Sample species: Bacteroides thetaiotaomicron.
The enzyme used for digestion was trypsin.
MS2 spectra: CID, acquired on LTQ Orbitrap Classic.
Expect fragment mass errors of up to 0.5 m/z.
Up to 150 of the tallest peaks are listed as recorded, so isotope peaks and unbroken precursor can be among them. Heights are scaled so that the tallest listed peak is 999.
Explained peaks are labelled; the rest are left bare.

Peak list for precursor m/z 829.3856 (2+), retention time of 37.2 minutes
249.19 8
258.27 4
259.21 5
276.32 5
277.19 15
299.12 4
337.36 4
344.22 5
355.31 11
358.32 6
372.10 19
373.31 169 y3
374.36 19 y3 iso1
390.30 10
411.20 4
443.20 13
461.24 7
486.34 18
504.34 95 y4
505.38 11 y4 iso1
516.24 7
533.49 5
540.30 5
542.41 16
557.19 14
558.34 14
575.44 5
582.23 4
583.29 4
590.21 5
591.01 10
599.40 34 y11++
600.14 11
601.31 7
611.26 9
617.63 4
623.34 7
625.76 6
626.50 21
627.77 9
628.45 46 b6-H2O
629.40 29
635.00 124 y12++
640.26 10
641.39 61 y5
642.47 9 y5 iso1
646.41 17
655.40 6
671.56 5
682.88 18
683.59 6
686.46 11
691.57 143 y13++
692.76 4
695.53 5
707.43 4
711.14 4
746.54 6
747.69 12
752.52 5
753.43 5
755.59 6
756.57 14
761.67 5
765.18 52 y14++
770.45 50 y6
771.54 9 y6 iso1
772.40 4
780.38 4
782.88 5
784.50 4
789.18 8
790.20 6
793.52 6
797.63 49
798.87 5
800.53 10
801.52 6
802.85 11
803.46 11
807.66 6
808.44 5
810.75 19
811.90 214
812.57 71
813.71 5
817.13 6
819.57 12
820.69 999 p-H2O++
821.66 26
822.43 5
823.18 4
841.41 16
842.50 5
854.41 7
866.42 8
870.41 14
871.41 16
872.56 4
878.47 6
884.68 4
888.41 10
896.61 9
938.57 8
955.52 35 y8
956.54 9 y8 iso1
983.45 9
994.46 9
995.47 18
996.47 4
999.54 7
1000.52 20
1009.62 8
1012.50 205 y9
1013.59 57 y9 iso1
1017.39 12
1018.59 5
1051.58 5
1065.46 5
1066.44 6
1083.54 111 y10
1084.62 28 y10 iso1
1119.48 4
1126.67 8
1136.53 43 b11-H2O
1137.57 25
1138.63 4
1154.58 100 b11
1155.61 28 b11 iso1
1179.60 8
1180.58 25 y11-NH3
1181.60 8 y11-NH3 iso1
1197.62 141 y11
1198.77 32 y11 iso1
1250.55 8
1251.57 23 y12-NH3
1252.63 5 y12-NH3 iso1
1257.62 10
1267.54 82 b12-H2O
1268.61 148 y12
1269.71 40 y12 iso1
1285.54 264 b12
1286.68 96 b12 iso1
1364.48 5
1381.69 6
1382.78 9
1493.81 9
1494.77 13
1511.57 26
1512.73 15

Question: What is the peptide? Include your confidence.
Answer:
  EFIANAGNAEHMPEK: 99%

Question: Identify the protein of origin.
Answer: Biopolymer transport protein ExbD/TolR (BatF92_33550, A0A139JTP0), residues 92 to 106.

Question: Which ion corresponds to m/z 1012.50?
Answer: The ion at m/z 1012.50 is y9, corresponding to the last 9 residues (GNAEHMPEK), charge 1+.